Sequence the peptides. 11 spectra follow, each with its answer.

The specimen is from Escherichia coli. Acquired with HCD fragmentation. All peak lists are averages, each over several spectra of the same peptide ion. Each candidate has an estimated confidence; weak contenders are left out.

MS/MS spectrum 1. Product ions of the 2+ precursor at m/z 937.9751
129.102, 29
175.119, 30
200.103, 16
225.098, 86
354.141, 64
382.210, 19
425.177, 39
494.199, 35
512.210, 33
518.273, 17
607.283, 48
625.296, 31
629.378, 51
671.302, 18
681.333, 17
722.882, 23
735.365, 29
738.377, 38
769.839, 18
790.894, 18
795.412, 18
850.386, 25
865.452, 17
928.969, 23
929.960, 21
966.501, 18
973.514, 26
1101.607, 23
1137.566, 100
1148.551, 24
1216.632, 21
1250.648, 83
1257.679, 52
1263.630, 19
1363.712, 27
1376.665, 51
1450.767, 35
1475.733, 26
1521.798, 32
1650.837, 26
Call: AGGTLVC[Carbamidomethyl]N[Deamidated]KTENPPLFR - probable
Annotation: y1 at 175.119, b5-H2O at 382.210, y5 at 629.378, y12^2+ at 738.377, precursor-H2O^2+ at 928.969, y8 at 973.514, y9 at 1101.607, y10 at 1216.632, y11 at 1376.665, y12 at 1475.733

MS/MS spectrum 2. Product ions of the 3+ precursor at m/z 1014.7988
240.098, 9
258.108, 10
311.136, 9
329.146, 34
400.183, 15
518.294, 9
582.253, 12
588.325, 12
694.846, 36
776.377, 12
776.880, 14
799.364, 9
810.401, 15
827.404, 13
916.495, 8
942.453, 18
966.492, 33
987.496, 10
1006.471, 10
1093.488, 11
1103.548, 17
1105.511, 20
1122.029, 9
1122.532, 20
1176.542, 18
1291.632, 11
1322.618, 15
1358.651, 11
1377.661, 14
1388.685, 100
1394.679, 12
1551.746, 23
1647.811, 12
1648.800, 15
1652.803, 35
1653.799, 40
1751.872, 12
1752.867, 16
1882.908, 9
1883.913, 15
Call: AEQAGDN[Deamidated]LSC[Carbamidomethyl]IMVTYPSTHGVYEETIR - confident
Annotation: internal EQ-H2O at 240.098, internal EQ at 258.108, b3-H2O at 311.136, b3 at 329.146, b4 at 400.183, y4 at 518.294, y12^2+ at 694.846, y13^2+ at 776.377, y13^2+ isotope at 776.880, y6 at 810.401, y8 at 966.492, y9 at 1103.548, y19^2+ at 1122.029, y19^2+ isotope at 1122.532, y11 at 1291.632, y12 at 1388.685, y13 at 1551.746, y14 at 1652.803, y14 isotope at 1653.799, y15 at 1751.872, y15 isotope at 1752.867, y16 at 1882.908, y16 isotope at 1883.913

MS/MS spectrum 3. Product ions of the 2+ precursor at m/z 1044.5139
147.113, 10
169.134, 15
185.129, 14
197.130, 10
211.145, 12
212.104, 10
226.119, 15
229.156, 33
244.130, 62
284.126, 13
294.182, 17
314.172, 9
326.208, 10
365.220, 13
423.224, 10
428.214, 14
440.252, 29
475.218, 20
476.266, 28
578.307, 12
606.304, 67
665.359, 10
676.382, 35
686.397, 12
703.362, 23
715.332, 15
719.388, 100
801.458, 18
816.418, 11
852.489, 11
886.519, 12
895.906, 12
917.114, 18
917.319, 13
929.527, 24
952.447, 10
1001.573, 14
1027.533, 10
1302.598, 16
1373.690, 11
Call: ALIDTGSKMDEVIYEEFK - probable
Annotation: y1 at 147.113, b2 at 185.129, y2 at 294.182, y3 at 423.224, y5 at 715.332, y15^2+ at 895.906, y16^2+ at 952.447, y10 at 1302.598, b13 at 1373.690

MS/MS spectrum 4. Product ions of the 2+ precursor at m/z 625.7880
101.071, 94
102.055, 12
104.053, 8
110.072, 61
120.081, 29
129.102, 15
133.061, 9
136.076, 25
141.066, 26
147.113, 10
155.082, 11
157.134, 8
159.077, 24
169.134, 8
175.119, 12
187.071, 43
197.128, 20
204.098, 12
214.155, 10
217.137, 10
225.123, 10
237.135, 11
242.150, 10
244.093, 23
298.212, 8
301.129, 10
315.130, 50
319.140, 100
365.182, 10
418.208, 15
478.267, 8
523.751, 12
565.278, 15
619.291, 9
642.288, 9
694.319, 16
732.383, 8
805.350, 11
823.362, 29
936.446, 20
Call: ADQLEEFVHY - confident
Annotation: imm Q at 101.071, imm E at 102.055, imm H at 110.072, imm F at 120.081, imm Y at 136.076, a2 at 159.077, b2 at 187.071, internal QL-CO at 214.155, internal VH at 237.135, internal QL at 242.150, internal DQ at 244.093, y2-H2O at 301.129, b3 at 315.130, y2 at 319.140, y3 at 418.208, y8-H2O^2+ at 523.751, y4 at 565.278, y5 at 694.319, y6-H2O at 805.350, y6 at 823.362, y7 at 936.446

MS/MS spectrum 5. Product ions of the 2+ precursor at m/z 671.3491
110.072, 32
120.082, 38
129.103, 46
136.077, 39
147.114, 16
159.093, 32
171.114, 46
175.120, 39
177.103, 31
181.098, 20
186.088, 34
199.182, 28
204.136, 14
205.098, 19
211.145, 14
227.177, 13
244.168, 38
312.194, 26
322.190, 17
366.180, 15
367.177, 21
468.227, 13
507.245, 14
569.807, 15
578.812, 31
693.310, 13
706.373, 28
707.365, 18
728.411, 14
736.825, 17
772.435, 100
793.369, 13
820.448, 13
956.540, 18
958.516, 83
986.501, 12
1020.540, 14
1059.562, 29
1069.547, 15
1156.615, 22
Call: ANPTWTPTANIR - probable
Annotation: imm W at 159.093, y1 at 175.120, b2 at 186.088, b4-H2O at 366.180, y10-H2O^2+ at 569.807, y10^2+ at 578.812, y7 at 772.435, y8 at 958.516, y9 at 1059.562, y10 at 1156.615

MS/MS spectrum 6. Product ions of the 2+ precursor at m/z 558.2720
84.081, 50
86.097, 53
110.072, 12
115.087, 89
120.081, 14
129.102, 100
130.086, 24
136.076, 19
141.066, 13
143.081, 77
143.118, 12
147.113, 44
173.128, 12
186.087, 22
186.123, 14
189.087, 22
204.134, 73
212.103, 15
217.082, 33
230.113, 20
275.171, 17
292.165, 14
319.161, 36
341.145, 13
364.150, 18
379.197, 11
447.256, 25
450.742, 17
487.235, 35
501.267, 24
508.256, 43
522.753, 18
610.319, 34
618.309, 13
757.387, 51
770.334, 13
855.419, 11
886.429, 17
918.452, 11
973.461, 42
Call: AASEFYKDGK - confident
Annotation: imm K-NH3 at 84.081, a2 at 115.087, imm F at 120.081, y1-H2O at 129.102, y1-NH3 at 130.086, imm Y at 136.076, b2 at 143.081, y1 at 147.113, y2-H2O at 186.123, internal SE-CO at 189.087, y2 at 204.134, b3-H2O at 212.103, internal SE at 217.082, b3 at 230.113, internal YK at 292.165, y3 at 319.161, b4-H2O at 341.145, internal SEF at 364.150, y6^2+ at 379.197, y4 at 447.256, y8^2+ at 487.235, y9^2+ at 522.753, y5 at 610.319, y6 at 757.387, y7 at 886.429, y8 at 973.461

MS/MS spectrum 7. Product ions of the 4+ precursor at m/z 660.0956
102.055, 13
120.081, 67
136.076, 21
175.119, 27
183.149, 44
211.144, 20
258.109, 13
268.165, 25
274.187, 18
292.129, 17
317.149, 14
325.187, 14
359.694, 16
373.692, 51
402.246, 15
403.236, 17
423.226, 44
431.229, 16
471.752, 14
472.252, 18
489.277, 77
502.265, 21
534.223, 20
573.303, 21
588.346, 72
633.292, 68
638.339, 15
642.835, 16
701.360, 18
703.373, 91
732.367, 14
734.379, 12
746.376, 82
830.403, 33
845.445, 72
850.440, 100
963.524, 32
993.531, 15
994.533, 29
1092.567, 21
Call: AHHGMVIVPIGYAAQELFDVSQVR - confident
Annotation: imm E at 102.055, imm F at 120.081, imm Y at 136.076, y1 at 175.119, internal PI-CO at 183.149, internal PI at 211.144, internal QE at 258.109, internal PIG at 268.165, y2 at 274.187, internal GYA at 292.129, b6^2+ at 317.149, b7^2+ at 373.692, y3 at 402.246, b8^2+ at 423.226, internal PIGY at 431.229, b9^2+ at 471.752, y4-NH3 at 472.252, y4 at 489.277, internal PIGYA at 502.265, b5 at 534.223, internal PIGYAA at 573.303, y5 at 588.346, b6 at 633.292, b12^2+ at 638.339, y6 at 703.373, b7 at 746.376, b8 at 845.445, y7 at 850.440, y8 at 963.524, y18-NH3^2+ at 994.533, y9 at 1092.567

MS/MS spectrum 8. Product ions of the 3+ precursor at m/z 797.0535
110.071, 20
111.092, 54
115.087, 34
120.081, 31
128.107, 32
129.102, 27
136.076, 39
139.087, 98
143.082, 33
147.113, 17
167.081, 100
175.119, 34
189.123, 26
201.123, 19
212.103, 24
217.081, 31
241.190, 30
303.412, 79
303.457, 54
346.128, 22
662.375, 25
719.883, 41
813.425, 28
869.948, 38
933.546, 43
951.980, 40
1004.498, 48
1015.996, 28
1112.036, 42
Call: AASEEYNWDLNYGEIAKIFR - probable
Annotation: a2 at 115.087, imm F at 120.081, imm Y at 136.076, b2 at 143.082, y1 at 175.119, b3-H2O at 212.103, internal SEE at 346.128, y11^2+ at 662.375, y12^2+ at 719.883, y14^2+ at 869.948, y8 at 933.546, y16^2+ at 1015.996

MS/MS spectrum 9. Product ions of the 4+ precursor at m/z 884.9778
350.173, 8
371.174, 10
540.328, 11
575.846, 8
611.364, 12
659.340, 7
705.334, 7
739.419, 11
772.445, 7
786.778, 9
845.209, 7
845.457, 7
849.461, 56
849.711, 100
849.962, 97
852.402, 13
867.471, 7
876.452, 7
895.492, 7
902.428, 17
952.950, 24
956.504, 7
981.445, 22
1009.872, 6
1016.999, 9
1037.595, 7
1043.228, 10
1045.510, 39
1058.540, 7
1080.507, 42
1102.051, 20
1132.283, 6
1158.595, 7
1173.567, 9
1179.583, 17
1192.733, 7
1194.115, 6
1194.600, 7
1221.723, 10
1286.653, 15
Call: AAPGITAKDIVLAIIGKTGSAGGTGHVVEFC[Carbamidomethyl]GEAIR - probable
Annotation: b12^2+ at 575.846, b13^2+ at 611.364, y6 at 705.334, b26^3+ at 786.778, y34^4+ at 849.461, y34^4+ isotope at 849.711, y34^4+ 2nd isotope at 849.962, y7 at 852.402, y18^2+ at 902.428, y19^2+ at 952.950, y8 at 981.445, y20^2+ at 1016.999, b11 at 1037.595, y31^3+ at 1043.228, y21^2+ at 1045.510, y9 at 1080.507, y22^2+ at 1102.051, y34^3+ at 1132.283, y23^2+ at 1158.595, y10 at 1179.583, y24^2+ at 1194.115, y24^2+ isotope at 1194.600, b13 at 1221.723

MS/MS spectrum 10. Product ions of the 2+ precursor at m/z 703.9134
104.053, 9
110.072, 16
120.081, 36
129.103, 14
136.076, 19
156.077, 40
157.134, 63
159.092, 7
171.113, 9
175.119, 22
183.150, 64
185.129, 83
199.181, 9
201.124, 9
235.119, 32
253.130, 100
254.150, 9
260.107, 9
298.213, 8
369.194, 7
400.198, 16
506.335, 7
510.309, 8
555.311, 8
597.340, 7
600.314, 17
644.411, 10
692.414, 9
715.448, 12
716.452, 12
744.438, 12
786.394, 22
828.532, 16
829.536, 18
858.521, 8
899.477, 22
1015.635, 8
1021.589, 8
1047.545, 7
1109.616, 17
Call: AILPILWSLFPH - confident
Annotation: imm H at 110.072, imm F at 120.081, y1 at 156.077, a2 at 157.134, imm W at 159.092, b2 at 185.129, internal SL at 201.124, y2-H2O at 235.119, y2 at 253.130, b3 at 298.213, y3 at 400.198, internal PILW at 510.309, y9^2+ at 555.311, internal PILWS at 597.340, y5 at 600.314, y6 at 786.394, y7 at 899.477, y9 at 1109.616

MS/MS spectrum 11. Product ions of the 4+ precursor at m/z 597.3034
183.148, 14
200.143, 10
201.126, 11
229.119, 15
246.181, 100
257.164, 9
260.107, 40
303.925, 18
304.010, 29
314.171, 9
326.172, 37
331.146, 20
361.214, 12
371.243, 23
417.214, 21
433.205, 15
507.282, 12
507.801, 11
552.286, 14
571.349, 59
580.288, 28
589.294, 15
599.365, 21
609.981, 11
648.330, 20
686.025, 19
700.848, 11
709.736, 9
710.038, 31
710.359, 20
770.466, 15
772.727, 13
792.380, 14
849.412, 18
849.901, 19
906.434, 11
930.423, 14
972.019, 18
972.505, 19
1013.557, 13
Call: AGMAIDGKDKGEAENEAKPIDVK - probable
Annotation: internal AK at 200.143, internal ID-CO at 201.126, internal ID at 229.119, y2 at 246.181, b3 at 260.107, internal PID at 326.172, b4 at 331.146, y3 at 361.214, y9^2+ at 507.282, y5 at 571.349, y17^3+ at 609.981, y18^3+ at 648.330, y19^3+ at 686.025, y7 at 770.466, y18^2+ at 972.019, y18^2+ isotope at 972.505, y9 at 1013.557